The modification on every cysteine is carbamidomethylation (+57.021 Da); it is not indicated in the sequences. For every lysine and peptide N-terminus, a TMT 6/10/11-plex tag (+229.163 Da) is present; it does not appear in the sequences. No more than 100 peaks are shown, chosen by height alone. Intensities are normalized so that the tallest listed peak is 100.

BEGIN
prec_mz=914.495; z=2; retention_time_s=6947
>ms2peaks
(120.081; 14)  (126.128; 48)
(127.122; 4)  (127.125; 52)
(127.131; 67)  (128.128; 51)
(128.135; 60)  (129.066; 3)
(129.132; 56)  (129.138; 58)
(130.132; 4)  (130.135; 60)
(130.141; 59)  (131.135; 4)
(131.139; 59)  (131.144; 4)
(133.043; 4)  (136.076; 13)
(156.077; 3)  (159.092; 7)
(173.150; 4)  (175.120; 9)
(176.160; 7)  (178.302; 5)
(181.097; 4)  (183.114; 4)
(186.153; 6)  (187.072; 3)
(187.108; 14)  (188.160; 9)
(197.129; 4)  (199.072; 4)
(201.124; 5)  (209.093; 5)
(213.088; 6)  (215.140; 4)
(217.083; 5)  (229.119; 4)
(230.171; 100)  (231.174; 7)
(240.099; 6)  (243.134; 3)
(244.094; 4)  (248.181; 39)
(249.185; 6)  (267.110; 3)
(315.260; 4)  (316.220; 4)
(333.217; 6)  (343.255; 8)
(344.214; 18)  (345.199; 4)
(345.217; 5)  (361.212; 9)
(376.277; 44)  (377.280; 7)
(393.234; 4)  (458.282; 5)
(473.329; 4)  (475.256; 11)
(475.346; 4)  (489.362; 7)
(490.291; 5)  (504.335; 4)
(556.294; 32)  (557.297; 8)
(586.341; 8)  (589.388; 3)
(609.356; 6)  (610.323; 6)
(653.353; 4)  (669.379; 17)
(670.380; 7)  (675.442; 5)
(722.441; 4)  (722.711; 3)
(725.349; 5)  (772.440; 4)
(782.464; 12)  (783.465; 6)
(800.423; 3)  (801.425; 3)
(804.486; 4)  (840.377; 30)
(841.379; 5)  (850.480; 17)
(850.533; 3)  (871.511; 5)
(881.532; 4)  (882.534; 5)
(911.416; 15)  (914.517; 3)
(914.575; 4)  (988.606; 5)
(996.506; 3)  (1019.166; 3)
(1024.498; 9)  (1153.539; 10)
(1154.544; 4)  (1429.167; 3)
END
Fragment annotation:
y1 +K 376.277
y2 +L 489.362
y3 +W 675.442
y4 +E 804.486
y6 +AI 988.606
b1 +M 361.212
b2 +N 475.256
b4 +YS 725.349
b5 +D 840.377
b6 +A 911.416
b7 +I 1024.498
b8 +E 1153.539
a1 333.217
a3 610.323
a7 996.506
immonium Y 136.076
immonium W 159.092
cleaved tag 230.171
reporter 126.128
reporter 127.122
reporter 127.125
reporter 127.131
reporter 128.128
reporter 128.135
reporter 129.132
reporter 129.138
reporter 130.132
reporter 130.135
reporter 130.141
reporter 131.135
reporter 131.139
reporter 131.144
cleaved tag isotope 231.174
y1 isotope 377.280
b5 isotope 841.379
b8 isotope 1154.544
Hits:
1) MNYSDAIEWLK, confident, 99%
Chemical formula: C78[13C]8H132N16[15N]2O23S
Intensity explained: 68%
Cleavages seen: 9 of 10
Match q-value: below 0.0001
From protein: Asparagine--tRNA ligase, cytoplasmic (Nars1, Q8BP47)
Precursor neutral mass: 1826.975 Da
Stretches of unproven order: Y3-S4

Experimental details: Taxonomy: Mus musculus. Sample details: material: spinal cord, Triton X-100 insoluble fraction; extract: 0.5% Triton X-100 insoluble fraction. Proteins were digested with trypsin. MS/MS acquired on Orbitrap Fusion Lumos.